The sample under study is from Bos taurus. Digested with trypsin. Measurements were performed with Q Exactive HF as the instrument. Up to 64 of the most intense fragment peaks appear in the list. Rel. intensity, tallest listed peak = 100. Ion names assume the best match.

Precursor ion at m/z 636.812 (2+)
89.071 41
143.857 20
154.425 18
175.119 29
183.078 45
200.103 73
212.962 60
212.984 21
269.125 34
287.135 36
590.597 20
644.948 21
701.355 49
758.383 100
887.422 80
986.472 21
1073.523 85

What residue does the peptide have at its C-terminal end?
R, that is, arginine.

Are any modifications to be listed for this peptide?
Modifications to report: none.

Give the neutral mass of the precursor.
Evaluating 2 × (m/z − 1.00728) gives 1271.609 Da.

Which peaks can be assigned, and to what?
175.119: y1, 701.355: y6, 758.383: y7, 887.422: y8, 1073.523: y10, 200.103: b2, 287.135: b3, 183.078: b2-NH3, 269.125: b3-H2O

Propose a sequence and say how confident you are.
* AQSVEGPSENVR (secure)

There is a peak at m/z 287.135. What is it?
What appears at m/z 287.135 is b3, namely the first 3 residues (AQS), charge 1+.

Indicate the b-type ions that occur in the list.
b2 and b3.

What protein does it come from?
Cytochrome b-c1 complex subunit 1, mitochondrial (UQCRC1, P31800), residues 198 to 209.

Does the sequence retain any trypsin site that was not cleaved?
No missed cleavages.